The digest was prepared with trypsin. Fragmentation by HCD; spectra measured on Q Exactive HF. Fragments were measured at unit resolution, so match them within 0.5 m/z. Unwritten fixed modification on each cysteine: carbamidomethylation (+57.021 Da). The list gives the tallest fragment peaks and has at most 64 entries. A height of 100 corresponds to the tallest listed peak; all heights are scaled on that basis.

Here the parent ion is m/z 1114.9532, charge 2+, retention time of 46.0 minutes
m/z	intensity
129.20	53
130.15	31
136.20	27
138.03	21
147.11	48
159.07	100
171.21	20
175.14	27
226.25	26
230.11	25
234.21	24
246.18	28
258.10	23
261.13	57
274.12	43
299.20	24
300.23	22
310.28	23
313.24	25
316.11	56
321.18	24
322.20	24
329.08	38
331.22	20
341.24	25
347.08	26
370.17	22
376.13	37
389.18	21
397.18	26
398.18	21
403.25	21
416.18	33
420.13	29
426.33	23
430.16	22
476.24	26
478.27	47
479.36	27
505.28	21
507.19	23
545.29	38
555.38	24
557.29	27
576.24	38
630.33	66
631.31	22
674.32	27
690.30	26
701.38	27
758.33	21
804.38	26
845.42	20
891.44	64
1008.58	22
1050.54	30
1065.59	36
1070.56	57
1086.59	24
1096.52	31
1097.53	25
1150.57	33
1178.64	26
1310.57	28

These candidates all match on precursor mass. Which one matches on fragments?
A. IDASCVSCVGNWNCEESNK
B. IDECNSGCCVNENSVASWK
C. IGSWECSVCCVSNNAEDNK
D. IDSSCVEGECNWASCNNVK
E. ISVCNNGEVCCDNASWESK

Pick C, IGSWECSVCCVSNNAEDNK.

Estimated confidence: near certain
Assigned peaks: y1-18 (129.20); y1 (147.11); imm. W (159.07); b2 (171.21); a3 (230.11); b3 (258.10); y2 (261.13); y3 (376.13); a4 (416.18); b4-18 (426.33); y4 (505.28); a5 (545.29); b5-18 (555.38); y5 (576.24); y6 (690.30); y7 (804.38); y8 (891.44); y10 (1150.57); y11 (1310.57)